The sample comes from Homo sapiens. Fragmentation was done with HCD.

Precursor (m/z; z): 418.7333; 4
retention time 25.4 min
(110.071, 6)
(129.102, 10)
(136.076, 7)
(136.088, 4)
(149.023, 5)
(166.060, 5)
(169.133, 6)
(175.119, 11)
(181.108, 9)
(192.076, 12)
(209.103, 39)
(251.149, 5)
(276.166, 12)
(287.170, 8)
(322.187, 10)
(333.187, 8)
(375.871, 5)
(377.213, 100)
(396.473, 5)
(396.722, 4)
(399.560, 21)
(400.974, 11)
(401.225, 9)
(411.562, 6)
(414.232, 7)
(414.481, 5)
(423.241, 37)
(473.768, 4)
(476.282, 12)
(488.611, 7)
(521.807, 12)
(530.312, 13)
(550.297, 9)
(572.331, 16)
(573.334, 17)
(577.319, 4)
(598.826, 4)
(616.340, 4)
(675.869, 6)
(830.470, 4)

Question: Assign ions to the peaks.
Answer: 377.213 [y3], 209.103 [b2], 573.334 [y5], 276.166 [y2], 476.282 [y4], 400.974 [y13^4], 175.119 [y1], 322.187 [b3], 550.297 [b9^2], 401.225 [y13^4 13C], 181.108 [a2], 287.170 [y5^2], 136.076 [Imm-Y], 488.611 [y12^3], 414.232 [precursor-H2O^4], 110.071 [Imm-H], 675.869 [y11^2], 414.481 [precursor-NH3^4], 251.149 [internal HL], 830.470 [y7], 598.826 [b10^2], 616.340 [y10-H2O^2]

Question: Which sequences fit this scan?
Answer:
1. AHLTQYKKEPVTTR (confidence 99%)